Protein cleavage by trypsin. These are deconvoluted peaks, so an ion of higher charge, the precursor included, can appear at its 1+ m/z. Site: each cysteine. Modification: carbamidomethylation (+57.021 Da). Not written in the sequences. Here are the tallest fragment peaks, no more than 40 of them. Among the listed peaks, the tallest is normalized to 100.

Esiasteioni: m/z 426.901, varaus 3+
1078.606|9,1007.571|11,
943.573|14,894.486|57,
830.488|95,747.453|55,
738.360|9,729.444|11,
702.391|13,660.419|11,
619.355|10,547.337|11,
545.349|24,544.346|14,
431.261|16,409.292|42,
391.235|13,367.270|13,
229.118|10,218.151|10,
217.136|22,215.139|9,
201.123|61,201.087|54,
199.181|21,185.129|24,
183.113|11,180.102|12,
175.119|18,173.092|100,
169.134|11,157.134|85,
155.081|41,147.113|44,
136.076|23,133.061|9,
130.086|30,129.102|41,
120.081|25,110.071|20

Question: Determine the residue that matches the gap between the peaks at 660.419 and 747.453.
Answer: The observed gap, 87.034, agrees with the residue mass of serine (S), 87.032.

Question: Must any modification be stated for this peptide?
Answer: Yes. Mods: oxidation on M5.

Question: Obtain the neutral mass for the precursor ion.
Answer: 1277.681 Da; that is (m/z − 1.00728) times 3.

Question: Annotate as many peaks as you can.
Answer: y1 (147.113) | y3 (391.235) | y4 (547.337) | y5 (660.419) | y6 (747.453) | y7 (894.486) | y8 (1007.571) | y9 (1078.606) | b2 (201.087) | y1-H2O (129.102) | y1-NH3 (130.086) | y6-H2O (729.444) | y7-CH4SO (830.488) | y8-CH4SO (943.573) | a2 (173.092) | F immonium (120.081)

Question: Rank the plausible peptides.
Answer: AEAIM[+15.9949]SLRPFK
Est. probability: 99%
Next best: none found

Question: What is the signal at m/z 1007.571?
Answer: The peak at m/z 1007.571 is y8: the last 8 residues (IMSLRPFK), charge 1+.